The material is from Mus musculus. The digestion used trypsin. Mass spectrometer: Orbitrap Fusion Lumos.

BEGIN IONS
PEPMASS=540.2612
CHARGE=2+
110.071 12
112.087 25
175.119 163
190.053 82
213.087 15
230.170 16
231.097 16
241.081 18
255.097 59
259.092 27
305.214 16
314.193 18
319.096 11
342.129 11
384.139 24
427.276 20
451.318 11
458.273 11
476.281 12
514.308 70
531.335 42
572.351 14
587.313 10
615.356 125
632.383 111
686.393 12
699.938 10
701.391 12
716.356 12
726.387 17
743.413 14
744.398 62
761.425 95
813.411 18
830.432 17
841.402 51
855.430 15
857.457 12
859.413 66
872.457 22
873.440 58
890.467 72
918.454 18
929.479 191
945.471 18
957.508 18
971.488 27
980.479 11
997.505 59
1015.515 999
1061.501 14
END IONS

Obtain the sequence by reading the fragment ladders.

The precursor has m/z 540.2612 and charge 2+, which gives a neutral mass of 1078.508 Da.

The y series is read from the C-terminus and starts from water plus a proton (19.018):
y1 175.119: +156.101 = R
y 531.335: +356.216 = unidentified residues
y 632.383: +101.048 = T
y 761.425: +129.042 = E
y 890.467: +129.042 = E
Intact peptide (MH+) less the final y ion: 189.05 = M(+15.99) with the terminal +42.01

b ladder as read from the N-terminus, with a proton (1.007) as the base:
b1 190.053: +189.046 = M(+15.99) with the terminal +42.01
b2 319.096: +129.043 = E

Reading, N- to C-terminus: [Acetyl]-M[Oxidation]EET{356.216}R (unresolved stretches are given as masses).

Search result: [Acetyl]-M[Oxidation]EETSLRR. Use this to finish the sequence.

356.216 Da is SLR, whose residues add up to 356.217.
Total: 1078.508 Da calculated, 1078.508 Da from the precursor.

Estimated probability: 0.99
Peak identities: 112.087: imm. R-NH3, 175.119: y1, 190.053: b1, 255.097: b2-CH4SO, 314.193: y2-NH3, 319.096: b2, 384.139: b3-CH4SO, 427.276: y3-NH3, 458.273: internal TSLR, 514.308: y4-NH3, 531.335: y4, 615.356: y5-NH3, 632.383: y5, 743.413: y6-H2O, 744.398: y6-NH3, 761.425: y6, 841.402: b7-CH4SO, 872.457: y7-H2O, 873.440: y7-NH3, 890.467: y7